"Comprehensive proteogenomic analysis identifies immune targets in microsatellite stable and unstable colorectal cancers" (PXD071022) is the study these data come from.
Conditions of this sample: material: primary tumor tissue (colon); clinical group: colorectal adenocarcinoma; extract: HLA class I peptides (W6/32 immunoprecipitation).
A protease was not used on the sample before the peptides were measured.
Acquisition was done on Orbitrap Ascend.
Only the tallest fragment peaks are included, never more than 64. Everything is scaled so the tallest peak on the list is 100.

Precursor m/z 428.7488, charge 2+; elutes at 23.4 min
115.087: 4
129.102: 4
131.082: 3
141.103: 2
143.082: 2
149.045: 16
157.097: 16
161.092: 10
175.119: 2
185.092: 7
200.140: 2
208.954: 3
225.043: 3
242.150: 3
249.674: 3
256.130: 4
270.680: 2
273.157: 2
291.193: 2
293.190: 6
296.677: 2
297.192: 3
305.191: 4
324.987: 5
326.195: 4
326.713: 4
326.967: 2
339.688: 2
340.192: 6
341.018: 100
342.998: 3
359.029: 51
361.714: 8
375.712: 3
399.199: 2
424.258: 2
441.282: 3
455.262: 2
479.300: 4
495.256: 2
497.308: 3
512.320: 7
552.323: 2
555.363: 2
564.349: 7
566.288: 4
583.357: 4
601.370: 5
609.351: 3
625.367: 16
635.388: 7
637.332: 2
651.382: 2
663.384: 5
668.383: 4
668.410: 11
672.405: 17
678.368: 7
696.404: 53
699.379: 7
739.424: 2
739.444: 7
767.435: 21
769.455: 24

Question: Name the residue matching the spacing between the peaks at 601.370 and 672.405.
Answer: The residue mass of alanine (A) is 71.037, which matches the gap of 71.035.

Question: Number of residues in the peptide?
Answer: The peptide is 9 residues long.

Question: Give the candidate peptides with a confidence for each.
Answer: {"SPAKLQAAA": 0.99}

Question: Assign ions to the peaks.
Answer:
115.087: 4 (unassigned)
129.102: 4 (unassigned)
131.082: 3 (unassigned)
141.103: 2 (unassigned)
143.082: 2 (y2-H2O)
149.045: 16 (unassigned)
157.097: 16 (a2)
161.092: 10 (y2)
175.119: 2 (unassigned)
185.092: 7 (b2)
200.140: 2 (unassigned)
208.954: 3 (unassigned)
225.043: 3 (unassigned)
242.150: 3 (unassigned)
249.674: 3 (unassigned)
256.130: 4 (b3)
270.680: 2 (unassigned)
273.157: 2 (unassigned)
291.193: 2 (unassigned)
293.190: 6 (unassigned)
296.677: 2 (unassigned)
297.192: 3 (internal PAK)
305.191: 4 (unassigned)
324.987: 5 (unassigned)
326.195: 4 (unassigned)
326.713: 4 (unassigned)
326.967: 2 (unassigned)
339.688: 2 (unassigned)
340.192: 6 (b7-NH3++)
341.018: 100 (unassigned)
342.998: 3 (unassigned)
359.029: 51 (unassigned)
361.714: 8 (unassigned)
375.712: 3 (b8-NH3++)
399.199: 2 (unassigned)
424.258: 2 (unassigned)
441.282: 3 (internal AKLQ)
455.262: 2 (unassigned)
479.300: 4 (b5-H2O)
495.256: 2 (unassigned)
497.308: 3 (b5)
512.320: 7 (unassigned)
552.323: 2 (unassigned)
555.363: 2 (unassigned)
564.349: 7 (unassigned)
566.288: 4 (unassigned)
583.357: 4 (unassigned)
601.370: 5 (y6)
609.351: 3 (unassigned)
625.367: 16 (b6)
635.388: 7 (unassigned)
637.332: 2 (unassigned)
651.382: 2 (unassigned)
663.384: 5 (unassigned)
668.383: 4 (unassigned)
668.410: 11 (a7)
672.405: 17 (y7)
678.368: 7 (unassigned)
696.404: 53 (b7)
699.379: 7 (unassigned)
739.424: 2 (unassigned)
739.444: 7 (a8)
767.435: 21 (b8)
769.455: 24 (y8)

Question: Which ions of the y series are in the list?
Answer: y2, y6, y7 and y8.

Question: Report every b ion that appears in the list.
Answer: b2, b3, b5, b6, b7 and b8.